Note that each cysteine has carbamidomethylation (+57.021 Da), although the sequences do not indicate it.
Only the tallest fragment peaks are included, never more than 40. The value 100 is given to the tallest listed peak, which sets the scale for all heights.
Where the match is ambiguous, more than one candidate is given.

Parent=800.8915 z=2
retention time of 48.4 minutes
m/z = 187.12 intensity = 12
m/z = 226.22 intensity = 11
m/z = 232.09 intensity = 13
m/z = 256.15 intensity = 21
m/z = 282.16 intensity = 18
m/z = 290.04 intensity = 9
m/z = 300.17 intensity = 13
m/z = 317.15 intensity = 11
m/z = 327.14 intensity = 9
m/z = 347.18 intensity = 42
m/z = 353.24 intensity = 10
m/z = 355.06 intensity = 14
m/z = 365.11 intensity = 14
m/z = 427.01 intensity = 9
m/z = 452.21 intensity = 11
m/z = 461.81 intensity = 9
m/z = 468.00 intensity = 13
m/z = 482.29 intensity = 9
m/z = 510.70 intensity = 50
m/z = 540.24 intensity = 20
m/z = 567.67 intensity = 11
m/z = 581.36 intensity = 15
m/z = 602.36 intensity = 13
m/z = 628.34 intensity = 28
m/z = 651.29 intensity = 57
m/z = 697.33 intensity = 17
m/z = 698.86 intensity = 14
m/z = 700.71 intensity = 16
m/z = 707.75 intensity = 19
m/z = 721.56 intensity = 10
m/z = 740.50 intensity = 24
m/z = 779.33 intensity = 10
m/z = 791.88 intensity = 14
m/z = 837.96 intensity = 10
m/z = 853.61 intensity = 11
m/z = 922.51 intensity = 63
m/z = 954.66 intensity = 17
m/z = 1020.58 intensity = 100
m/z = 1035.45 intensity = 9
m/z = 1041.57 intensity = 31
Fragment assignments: y4 540.24; y6 +SL 740.50; y7 +L 853.61; y8 +T 954.66; y9 +S 1041.57; b2 +GE 187.12; b3 +C 347.18; precursor-H2O++ 791.88
Call: GECVGGSTLSLLHDR
P(correct): 0.99
Formula: C65H109N21O24S; Calculated monoisotopic mass: 1599.7675 Da; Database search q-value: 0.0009; From protein: Gamma-tubulin complex component 2 (Tubgcp2, Q921G8); Observed mass: 1599.768 Da

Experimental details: Sample: Mus musculus. Recorded for this sample: material: oncogene-expressing (E1A, HRas G12V) mouse embryonic fibroblasts; genotype: Rnf144b knockdown (shRNA); medium: DMEM with 10% FBS. Enzyme used for proteolysis: trypsin. Acquisition details: instrument Orbitrap Eclipse, fragmentation HCD. Low-resolution MS/MS; allow 0.5 m/z on fragment masses.